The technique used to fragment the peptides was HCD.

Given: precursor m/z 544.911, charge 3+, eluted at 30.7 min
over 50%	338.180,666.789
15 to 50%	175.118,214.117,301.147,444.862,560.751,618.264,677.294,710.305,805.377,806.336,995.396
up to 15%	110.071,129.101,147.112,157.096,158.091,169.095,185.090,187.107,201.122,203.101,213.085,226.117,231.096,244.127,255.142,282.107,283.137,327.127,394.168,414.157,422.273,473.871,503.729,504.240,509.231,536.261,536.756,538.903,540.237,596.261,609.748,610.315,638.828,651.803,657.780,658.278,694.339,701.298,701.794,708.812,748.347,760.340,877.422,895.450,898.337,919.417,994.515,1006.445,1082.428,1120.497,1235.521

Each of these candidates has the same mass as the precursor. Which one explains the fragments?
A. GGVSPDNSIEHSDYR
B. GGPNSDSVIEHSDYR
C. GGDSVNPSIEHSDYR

Best fit: A
A count of matched b and y ions gives 16 for A, 6 for B and 8 for C.

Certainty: near certain
Labelled peaks:
110.071  imm(H)
129.101  GV-CO internal
157.096  GV internal
158.091  y1-NH3+
169.095  VS-H2O internal
175.118  y1+
185.090  SP internal
187.107  VS internal
201.122  SI internal
213.085  PD internal
214.117  b3+
226.117  GVS-H2O internal
244.127  GVS internal
283.137  b4-H2O+
301.147  b4+
327.127  PDN internal
338.180  y2+
414.157  SPDN internal
473.871  y12+++
503.729  y8++
538.903  precursor-H2O+++
540.237  y4+
560.751  y9++
609.748  y10-NH3++
618.264  y10++
657.780  y11-H2O++
658.278  y11-NH3++
666.789  y11++
677.294  y5+
701.298  y12-H2O++
701.794  y12-NH3++
710.305  y12++
806.336  y6+
919.417  y7+
1006.445  y8+
1120.497  y9+
1235.521  y10+